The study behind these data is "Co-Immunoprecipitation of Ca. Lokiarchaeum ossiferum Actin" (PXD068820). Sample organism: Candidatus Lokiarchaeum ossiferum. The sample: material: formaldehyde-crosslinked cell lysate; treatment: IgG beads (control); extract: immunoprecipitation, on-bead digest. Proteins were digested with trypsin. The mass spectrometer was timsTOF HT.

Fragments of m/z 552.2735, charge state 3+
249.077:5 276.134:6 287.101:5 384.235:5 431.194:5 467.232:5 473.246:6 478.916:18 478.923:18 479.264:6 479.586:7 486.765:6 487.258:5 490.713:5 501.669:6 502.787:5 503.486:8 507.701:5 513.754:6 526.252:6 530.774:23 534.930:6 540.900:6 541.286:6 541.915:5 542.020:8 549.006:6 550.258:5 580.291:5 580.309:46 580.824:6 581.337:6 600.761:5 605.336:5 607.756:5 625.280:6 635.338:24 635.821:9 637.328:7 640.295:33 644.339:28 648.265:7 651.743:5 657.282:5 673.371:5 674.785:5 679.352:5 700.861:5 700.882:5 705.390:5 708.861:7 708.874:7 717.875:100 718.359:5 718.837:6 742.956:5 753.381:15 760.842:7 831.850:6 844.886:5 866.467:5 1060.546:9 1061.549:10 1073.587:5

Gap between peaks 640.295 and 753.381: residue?
Observed difference: 113.086. Matching residue: leucine or isoleucine (L/I). Residue mass: 113.084.

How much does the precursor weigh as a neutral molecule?
1653.799 Da, obtained as 3 × (m/z − 1.00728).

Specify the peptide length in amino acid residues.
The peptide is 15 residues long.

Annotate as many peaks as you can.
m/z 276.134: int(FQ)
m/z 478.916: y13+++
m/z 526.252: y4
m/z 530.774: y10++
m/z 580.309: y11++
m/z 635.338: y12-H2O++
m/z 635.821: y12-NH3++
m/z 640.295: y6
m/z 644.339: y12++
m/z 708.861: y13-H2O++
m/z 717.875: y13++
m/z 753.381: y7
m/z 866.467: y8
m/z 1060.546: y10
m/z 1061.549: y10 M+1

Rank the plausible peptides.
1) GYFQVGHLLGGYTDK: 0.99